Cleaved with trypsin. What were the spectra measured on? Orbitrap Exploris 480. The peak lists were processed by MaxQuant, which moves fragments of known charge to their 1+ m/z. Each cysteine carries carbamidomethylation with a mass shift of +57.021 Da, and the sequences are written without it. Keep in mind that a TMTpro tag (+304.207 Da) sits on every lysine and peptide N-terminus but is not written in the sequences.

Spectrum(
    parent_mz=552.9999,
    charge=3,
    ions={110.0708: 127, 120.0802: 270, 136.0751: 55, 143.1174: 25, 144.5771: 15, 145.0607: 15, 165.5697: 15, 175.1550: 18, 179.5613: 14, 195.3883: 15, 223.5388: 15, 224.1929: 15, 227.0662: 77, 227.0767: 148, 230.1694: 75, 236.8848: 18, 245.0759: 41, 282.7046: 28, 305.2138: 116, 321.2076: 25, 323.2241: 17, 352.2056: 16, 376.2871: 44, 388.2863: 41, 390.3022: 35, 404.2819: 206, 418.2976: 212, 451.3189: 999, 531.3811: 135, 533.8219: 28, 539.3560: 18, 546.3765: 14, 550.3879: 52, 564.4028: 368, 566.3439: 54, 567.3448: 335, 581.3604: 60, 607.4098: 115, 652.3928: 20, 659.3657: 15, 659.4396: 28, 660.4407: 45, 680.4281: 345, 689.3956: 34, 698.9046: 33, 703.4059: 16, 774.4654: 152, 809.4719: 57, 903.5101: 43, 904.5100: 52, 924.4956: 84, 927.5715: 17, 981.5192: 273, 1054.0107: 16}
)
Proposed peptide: ILQDEFGVK
Estimated confidence: very strong, 99%
Could also be: -
Modified residues: only the fixed ones
Intensity explained: 50%
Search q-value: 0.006
Neutral mass: 1655.978 Da
Order not fixed by the main ion series: none
Interpreted peaks: 120.0802: imm(F), 227.0662: int(DE-H2O), 245.0759: int(DE), 305.2138: cleaved tag, 390.3022: a1, 418.2976: b1, 451.3189: y1, 531.3811: b2, 550.3879: y2, 607.4098: y3, 659.4396: b3, 774.4654: b4, 903.5101: b5, 981.5192: y6-NH3